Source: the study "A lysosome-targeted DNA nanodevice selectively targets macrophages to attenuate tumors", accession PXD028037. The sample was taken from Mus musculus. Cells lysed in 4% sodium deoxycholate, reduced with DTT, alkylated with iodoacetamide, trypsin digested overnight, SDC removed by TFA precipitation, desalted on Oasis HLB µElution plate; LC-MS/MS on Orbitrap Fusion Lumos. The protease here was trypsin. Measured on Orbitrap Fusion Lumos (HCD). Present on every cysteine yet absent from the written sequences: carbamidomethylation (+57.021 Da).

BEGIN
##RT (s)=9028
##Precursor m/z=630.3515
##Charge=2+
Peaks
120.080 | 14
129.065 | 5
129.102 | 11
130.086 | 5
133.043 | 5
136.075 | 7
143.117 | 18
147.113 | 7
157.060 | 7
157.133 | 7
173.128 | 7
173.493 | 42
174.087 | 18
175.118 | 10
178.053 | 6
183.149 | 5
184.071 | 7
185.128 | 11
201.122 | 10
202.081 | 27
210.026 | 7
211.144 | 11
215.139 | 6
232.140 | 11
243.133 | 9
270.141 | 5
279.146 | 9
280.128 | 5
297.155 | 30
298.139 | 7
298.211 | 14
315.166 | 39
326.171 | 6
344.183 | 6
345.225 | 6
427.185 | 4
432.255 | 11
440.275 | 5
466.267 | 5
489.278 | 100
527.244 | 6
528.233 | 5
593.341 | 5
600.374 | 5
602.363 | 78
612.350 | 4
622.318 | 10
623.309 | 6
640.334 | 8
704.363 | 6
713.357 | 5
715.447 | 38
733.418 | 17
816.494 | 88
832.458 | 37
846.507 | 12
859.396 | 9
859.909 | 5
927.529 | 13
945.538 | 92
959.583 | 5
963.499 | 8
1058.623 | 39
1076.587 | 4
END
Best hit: NSLETLLGSIGR
Match probability: 99%
Lower-ranked matches: none found
Molecular formula: C53H94N16O19
Precursor mass error: +0.3 ppm
Intensity explained: 66%
Cleavages seen: 10 of 11
From protein: COMM domain-containing protein 3 (Commd3, Q63829)
Residues: 109-120
Taxon: Mus musculus
Precursor neutral mass: 1258.688 Da
Stretches of unproven order: N1-S2
Fragment annotation: 173.128 int(SL-CO); 174.087 a2; 175.118 y1; 184.071 b2-H2O; 201.122 int(SL); 202.081 b2; 215.139 int(TL); 232.140 y2; 243.133 int(LE); 297.155 b3-H2O; 298.139 b3-NH3; 315.166 b3; 326.171 int(LET-H2O); 344.183 int(LET); 345.225 y3; 427.185 b4-NH3; 432.255 y4; 489.278 y5; 527.244 b5-H2O; 528.233 b5-NH3; 602.363 y6; 640.334 b6-H2O; 715.447 y7; 816.494 y8; 927.529 y9-H2O; 945.538 y9; 1058.623 y10